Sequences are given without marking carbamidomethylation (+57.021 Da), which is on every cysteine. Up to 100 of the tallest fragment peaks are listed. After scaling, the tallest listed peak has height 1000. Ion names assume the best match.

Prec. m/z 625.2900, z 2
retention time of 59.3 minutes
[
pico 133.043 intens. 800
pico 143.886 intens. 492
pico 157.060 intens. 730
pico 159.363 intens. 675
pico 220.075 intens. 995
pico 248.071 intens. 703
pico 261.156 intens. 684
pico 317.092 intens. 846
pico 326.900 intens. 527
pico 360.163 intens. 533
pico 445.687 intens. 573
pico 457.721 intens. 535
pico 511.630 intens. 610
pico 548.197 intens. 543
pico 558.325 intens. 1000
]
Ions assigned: y2 261.156; y5 558.325; b2 248.071; b3-18 317.092; a1 133.043; a2 220.075
Assignment: CSSLDEPTVNK
Confidence: 90%
Modified residues: only the fixed ones | Calculated monoisotopic mass: 1248.5656 Da | Mass error: -0.1 ppm | Explained intensity: 49% | Protein's organism: Physcomitrium patens | Precursor neutral mass: 1248.565 Da | Stretches of unproven order: C1-S2, S3-E6, P7-V9, N10-K11

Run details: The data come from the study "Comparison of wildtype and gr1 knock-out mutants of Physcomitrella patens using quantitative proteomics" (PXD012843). Source species: Physcomitrium patens. The study asks how loss of the plastid/mitochondrial glutathione reductase GR1 affects the moss proteome and redox balance. Wild-type background (redox sensor line) and gr1 knockout protonema were metabolically labelled with 15N and mixed, under low light or after 1 h of high light, with one label swap per light condition. The sample was digested using trypsin. Precursors were fragmented using HCD; instrument: Q Exactive.